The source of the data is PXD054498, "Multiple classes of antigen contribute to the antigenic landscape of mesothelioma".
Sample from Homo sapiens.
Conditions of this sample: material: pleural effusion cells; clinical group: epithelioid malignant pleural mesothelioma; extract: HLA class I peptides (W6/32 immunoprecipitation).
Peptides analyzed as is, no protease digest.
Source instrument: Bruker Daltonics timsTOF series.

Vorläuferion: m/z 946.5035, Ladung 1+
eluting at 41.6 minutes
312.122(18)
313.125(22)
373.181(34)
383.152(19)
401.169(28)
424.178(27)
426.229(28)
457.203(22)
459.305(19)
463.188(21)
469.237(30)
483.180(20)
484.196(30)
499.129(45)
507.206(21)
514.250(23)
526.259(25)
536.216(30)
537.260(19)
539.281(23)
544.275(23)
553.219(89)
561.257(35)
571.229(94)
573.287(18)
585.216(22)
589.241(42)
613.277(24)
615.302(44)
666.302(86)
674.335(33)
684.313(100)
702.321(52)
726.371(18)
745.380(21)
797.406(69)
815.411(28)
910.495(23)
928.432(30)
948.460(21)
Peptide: EEAASTLLL
Estimated probability: 0.98
Lower-ranked matches: none
Precursor mass error: -6.0 ppm | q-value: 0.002 | Protein's organism: Homo sapiens | Observed mass: 945.496 Da
Labelled peaks: {"383.15": "b4-H2O", "401.17": "b4", "459.31": "y4", "571.23": "b6-H2O", "589.24": "b6", "674.34": "a7", "684.31": "b7-H2O", "702.32": "b7", "797.41": "b8-H2O", "815.41": "b8"}